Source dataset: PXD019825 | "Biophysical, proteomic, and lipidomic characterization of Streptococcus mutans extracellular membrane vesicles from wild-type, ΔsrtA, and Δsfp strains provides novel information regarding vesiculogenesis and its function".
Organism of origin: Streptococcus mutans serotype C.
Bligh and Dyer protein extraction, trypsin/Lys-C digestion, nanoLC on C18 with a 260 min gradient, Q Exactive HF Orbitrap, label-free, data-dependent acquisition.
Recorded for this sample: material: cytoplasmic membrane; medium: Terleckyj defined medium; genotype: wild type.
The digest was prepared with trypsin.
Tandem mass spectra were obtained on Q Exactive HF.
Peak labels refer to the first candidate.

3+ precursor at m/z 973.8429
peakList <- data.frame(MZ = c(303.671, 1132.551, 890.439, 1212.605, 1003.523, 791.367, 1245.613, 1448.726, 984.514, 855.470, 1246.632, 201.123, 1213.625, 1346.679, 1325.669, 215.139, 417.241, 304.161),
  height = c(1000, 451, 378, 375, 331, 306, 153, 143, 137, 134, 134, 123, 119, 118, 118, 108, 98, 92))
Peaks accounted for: y2 +ER 304.161; y3 +L 417.241; y6 +NEM 791.367; y7 +V 890.439; y8 +I 1003.523; y9 +E 1132.551; y11 +TL 1346.679; b8 855.470; b9 +E 984.514; b11 +ID 1212.605; int. TL 215.139
Plausible peptides:
#1 KINQASNVEIDLFTTLEIVNEMLER (0.90)
Modifications: none; Theoretical neutral mass: 2918.5059 Da; Intensity explained: 59%; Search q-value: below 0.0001; Organism: Streptococcus mutans; Order not fixed by the main ion series: K1-V8, I10-D11, L12-T14, T15-L16, N20-M22, E24-R25